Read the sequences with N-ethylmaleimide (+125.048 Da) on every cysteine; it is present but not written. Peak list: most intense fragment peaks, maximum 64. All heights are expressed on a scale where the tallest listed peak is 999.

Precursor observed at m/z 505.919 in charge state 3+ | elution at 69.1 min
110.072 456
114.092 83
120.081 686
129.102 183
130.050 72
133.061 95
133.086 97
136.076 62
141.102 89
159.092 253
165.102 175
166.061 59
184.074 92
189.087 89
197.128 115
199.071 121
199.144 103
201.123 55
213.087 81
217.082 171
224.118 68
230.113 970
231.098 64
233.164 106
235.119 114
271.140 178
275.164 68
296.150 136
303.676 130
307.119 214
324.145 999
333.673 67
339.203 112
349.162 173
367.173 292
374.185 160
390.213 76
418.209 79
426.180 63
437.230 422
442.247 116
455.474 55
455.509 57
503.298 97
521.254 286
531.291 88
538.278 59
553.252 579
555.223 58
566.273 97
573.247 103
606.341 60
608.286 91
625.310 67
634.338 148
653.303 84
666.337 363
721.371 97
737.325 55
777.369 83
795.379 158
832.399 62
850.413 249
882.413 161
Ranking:
#1 MK[GG]FISEIWHPN | confident
Modifications: a diglycine remnant of ubiquitin on K2 | Molecular formula: C70H102N18O18S | Intensity explained: 72% | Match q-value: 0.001 | Source protein: Probable ubiquitin-conjugating enzyme E2 7 (ubc-7, P34477) | Species: Caenorhabditis elegans | Measured neutral mass: 1514.735 Da
Assignments: 324.145 (internal WH), 230.113 (y2), 120.081 (imm. F), 553.252 (y4), 110.072 (imm. H), 437.230 (internal IWH), 666.337 (y5), 367.173 (y3), 521.254 (b3), 159.092 (imm. W), 850.413 (b6), 349.162 (y3-H2O), 217.082 (internal SE), 882.413 (y7), 374.185 (b2), 795.379 (y6), 634.338 (b4), 296.150 (internal WH-CO), 199.071 (internal SE-H2O), 235.119 (internal HP), 721.371 (b5), 566.273 (internal EIWH), 503.298 (internal K[GG]FI), 133.061 (y1), 189.087 (internal SE-CO), 777.369 (y6-H2O), 213.087 (y2-NH3), 390.213 (internal K[GG]F), 333.673 (y5 2+), 832.399 (b6-H2O), 606.341 (a4), 201.123 (internal IS)

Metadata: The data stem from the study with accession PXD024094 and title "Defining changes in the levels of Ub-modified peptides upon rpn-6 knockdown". Taxonomy: Caenorhabditis elegans. Study of how proteasome loss changes ubiquitinated peptides in young adult Caenorhabditis elegans. Day-5 adult worms were fed control vector RNAi or rpn-6 RNAi, and diGly-modified peptides were enriched and quantified label-free. Experimental condition: material: whole worms; genotype: wild type; time: day 5 of adulthood; extract: diGly (K-ε-GG) peptide enrichment; treatment: rpn-6 RNAi. The peptides come from proteins digested with trypsin. The spectra come from Q Exactive HF, and fragmentation was by HCD.